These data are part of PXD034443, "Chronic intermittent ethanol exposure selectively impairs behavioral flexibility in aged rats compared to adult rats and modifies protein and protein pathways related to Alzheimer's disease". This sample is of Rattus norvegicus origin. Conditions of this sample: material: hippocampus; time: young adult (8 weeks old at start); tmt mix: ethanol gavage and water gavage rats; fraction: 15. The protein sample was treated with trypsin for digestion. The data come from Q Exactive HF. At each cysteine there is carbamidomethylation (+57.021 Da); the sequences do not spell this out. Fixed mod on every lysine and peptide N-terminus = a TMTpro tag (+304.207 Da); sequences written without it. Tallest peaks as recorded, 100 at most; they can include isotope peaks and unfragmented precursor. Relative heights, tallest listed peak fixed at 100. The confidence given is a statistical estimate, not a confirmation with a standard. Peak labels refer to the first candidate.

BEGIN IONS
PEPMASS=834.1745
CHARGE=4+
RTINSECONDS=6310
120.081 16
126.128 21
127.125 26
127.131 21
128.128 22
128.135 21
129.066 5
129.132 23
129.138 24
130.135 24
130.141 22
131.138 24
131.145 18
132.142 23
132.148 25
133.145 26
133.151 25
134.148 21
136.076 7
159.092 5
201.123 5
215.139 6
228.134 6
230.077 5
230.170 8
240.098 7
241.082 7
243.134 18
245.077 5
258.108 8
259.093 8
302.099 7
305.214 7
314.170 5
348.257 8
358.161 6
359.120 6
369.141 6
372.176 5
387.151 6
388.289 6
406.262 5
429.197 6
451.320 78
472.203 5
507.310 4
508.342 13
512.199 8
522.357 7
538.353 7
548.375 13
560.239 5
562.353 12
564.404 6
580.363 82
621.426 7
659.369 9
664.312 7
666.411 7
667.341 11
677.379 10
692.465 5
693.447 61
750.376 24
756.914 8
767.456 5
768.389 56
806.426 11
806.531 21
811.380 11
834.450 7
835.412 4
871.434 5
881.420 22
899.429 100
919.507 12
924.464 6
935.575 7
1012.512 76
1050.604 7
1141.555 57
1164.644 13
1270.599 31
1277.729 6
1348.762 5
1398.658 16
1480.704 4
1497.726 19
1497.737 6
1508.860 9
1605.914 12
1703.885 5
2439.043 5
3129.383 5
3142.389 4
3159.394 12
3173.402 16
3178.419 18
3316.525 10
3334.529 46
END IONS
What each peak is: 126.13 tag reporter, 127.13 tag reporter, 127.13 tag reporter, 128.13 tag reporter, 128.14 tag reporter, 129.13 tag reporter, 129.14 tag reporter, 130.14 tag reporter, 130.14 tag reporter, 131.14 tag reporter, 131.15 tag reporter, 132.14 tag reporter, 132.15 tag reporter, 133.15 tag reporter, 133.15 tag reporter, 134.15 tag reporter, 215.14 internal LE-CO, 228.13 internal QV, 230.08 internal ND, 240.10 internal EQ-H2O, 241.08 internal EE-H2O, 243.13 internal LE, 245.08 internal DE, 258.11 internal EQ, 259.09 internal EE, 305.21 intact tag, 314.17 internal LEA, 358.16 internal DLE, 359.12 internal NDE, 369.14 internal EEQ-H2O, 372.18 internal LEE, 387.15 internal EEQ, 406.26 b1, 429.20 internal DLEA, 451.32 y1, 472.20 internal LNDE, 507.31 b2, 562.35 y2-H2O, 580.36 y2, 667.34 b3, 693.45 y3, 750.38 b4-H2O, 768.39 b4, 806.53 y4, 871.43 a5, 881.42 b5-H2O, 899.43 b5, 935.58 y5, 1012.51 b6, 1050.60 y6, 1141.56 b7, 1164.64 y7, 1270.60 b8, 1277.73 y8, 1348.76 y9, 1398.66 b9, 1480.70 b10-NH3, 1497.73 b10
Plausible peptides:
#1 TTCTMLEEQVMDLEALNDELLEK (confident)
Chemical formula: C129[13C]14H239N29[15N]4O50S3; Calculated monoisotopic mass: 3332.6687 Da; Mass error: +0.1 ppm; Cleavages seen: 19 of 22; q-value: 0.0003; From protein: Citron rho-interacting kinase (Cit, E9PSL7); Measured neutral mass: 3332.669 Da